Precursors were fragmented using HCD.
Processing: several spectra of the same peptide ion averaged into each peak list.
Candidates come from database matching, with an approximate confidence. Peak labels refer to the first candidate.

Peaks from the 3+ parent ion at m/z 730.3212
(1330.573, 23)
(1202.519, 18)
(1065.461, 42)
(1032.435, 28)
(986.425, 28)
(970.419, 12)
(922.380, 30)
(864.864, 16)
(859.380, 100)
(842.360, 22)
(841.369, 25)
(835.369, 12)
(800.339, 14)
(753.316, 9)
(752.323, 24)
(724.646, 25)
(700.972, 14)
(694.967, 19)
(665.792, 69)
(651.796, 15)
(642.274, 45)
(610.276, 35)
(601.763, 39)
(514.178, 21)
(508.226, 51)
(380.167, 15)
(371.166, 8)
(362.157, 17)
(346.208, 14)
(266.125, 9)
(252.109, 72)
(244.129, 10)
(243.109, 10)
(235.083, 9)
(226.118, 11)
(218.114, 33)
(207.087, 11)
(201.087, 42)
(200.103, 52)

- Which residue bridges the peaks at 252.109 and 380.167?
  Taking the difference yields 128.058, in agreement with glutamine (Q), residue mass 128.059.

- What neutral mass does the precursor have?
  2187.942 Da [(m/z − 1.00728) × 3].

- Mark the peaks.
  y2-H2O+ 200.10
y2-NH3+ 201.09
y2+ 218.11
internal QP 226.12
b2-NH3+ 235.08
internal NQ 243.11
internal DK 244.13
b2+ 252.11
internal HQ 266.13
y3+ 346.21
b3-H2O+ 362.16
internal NQQ 371.17
b3+ 380.17
b4+ 508.23
internal PGN[+0.9840]ED 514.18
b10++ 601.76
internal PGN[+0.9840]EDK 642.27
b11++ 665.79
prec-NH3+++ 724.65
b14++ 800.34
b7+ 835.37
y15++ 841.37
y8-NH3+ 842.36
y8+ 859.38
b15++ 864.86
b16++ 922.38
y9-NH3+ 970.42
b17++ 986.43
b9+ 1065.46
b10+ 1202.52
b11+ 1330.57

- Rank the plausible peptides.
  1. HNQQPTETEHQPGN[+0.9840]EDKQA (0.99)

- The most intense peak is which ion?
  At m/z 859.380: y8+, corresponding to the last 8 residues (PGNEDKQA), charge 1+.